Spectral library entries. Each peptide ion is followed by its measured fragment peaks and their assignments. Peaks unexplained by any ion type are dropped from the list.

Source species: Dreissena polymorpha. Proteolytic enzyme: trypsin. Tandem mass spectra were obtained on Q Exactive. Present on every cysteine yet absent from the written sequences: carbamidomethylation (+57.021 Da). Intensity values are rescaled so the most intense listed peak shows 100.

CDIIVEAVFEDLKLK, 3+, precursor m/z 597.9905
129.102 100 y1-H2O
130.087 58 y1-NH3
133.043 8 a1
147.113 61 y1
199.181 33 internal II-CO
201.124 21 internal DI-CO
227.175 28 internal II
229.118 21 internal DI
242.186 20 y2-H2O
249.123 10 internal FE-CO
260.197 62 y2
276.065 55 b2
277.118 17 internal FE
300.156 11 internal VEA
342.199 9 internal DII
388.290 21 y3
389.148 79 b3
392.145 44 internal FED
470.297 9 internal DLKL
501.373 19 y4
502.232 35 b4
505.231 8 internal FEDL
601.303 19 b5
616.409 34 y5
730.339 10 b6
745.446 35 y6
801.376 8 b7
892.513 77 y7
991.576 8 y8
1062.622 18 y9
1191.671 9 y10
How sure: secure, 99%